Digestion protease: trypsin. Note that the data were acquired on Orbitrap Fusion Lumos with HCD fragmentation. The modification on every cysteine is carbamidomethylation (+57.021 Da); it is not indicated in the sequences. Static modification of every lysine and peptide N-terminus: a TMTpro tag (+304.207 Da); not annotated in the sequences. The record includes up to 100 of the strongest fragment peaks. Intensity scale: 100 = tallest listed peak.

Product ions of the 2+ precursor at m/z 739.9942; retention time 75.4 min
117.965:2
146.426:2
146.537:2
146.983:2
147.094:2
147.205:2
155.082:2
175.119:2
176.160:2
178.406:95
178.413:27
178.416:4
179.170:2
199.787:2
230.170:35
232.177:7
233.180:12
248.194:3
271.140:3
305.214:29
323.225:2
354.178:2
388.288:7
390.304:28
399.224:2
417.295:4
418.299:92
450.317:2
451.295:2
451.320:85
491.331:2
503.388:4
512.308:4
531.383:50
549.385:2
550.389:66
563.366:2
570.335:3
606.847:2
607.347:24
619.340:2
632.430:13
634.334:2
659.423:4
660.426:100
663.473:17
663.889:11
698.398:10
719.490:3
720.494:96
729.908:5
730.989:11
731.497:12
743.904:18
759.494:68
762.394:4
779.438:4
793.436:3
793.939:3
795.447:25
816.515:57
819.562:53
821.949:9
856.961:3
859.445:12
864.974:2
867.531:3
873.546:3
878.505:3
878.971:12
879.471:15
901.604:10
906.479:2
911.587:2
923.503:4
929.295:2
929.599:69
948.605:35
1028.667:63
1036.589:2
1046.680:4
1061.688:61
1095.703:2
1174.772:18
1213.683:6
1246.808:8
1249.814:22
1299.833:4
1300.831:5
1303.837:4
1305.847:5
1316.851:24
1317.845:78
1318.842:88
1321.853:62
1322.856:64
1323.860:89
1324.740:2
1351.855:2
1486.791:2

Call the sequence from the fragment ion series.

The precursor ion (m/z 739.9942, charge 2+) has a neutral mass of 1477.974 Da.

y series | from C-terminus | start H2O + H+ (19.018):
y1 451.320: +432.302 = K(+304.21)
y2 550.389: +99.069 = V
y3 663.473: +113.084 = L/I
y4 720.494: +57.021 = G
y5 819.562: +99.068 = V
y6 948.605: +129.043 = E
y7 1061.688: +113.083 = L/I
Delta mass, final y ion to intact peptide (MH+): 417.29 = L/I with the terminal +304.21

We read the b series from the N-terminus, starting from a proton (1.007):
b1 418.299: +417.292 = L/I with the terminal +304.21
b2 531.383: +113.084 = L/I
b3 660.426: +129.043 = E
b4 759.494: +99.068 = V
b5 816.515: +57.021 = G
b6 929.599: +113.084 = L/I
b7 1028.667: +99.068 = V
Step from the final b ion to the whole peptide (MH+ - H2O): 432.30 = K(+304.21)

Match = LLEVGIVK, mass (calc.) = 1477.973 Da. The masses do not tell L from I, so that choice is not read from the ladders.

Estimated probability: 0.99
Assigned peaks: 305.214 cleaved tag | 390.304 a_1 | 399.224 internal LEVG | 418.299 b_1 | 451.320 y_1 | 503.388 a_2 | 531.383 b_2 | 550.389 y_2 | 632.430 a_3 | 660.426 b_3 | 663.473 y_3 | 720.494 y_4 | 730.989 parent-H2O^2+ | 731.497 a_4 | 759.494 b_4 | 816.515 b_5 | 819.562 y_5 | 901.604 a_6 | 911.587 b_6-H2O | 929.599 b_6 | 948.605 y_6 | 1028.667 b_7 | 1061.688 y_7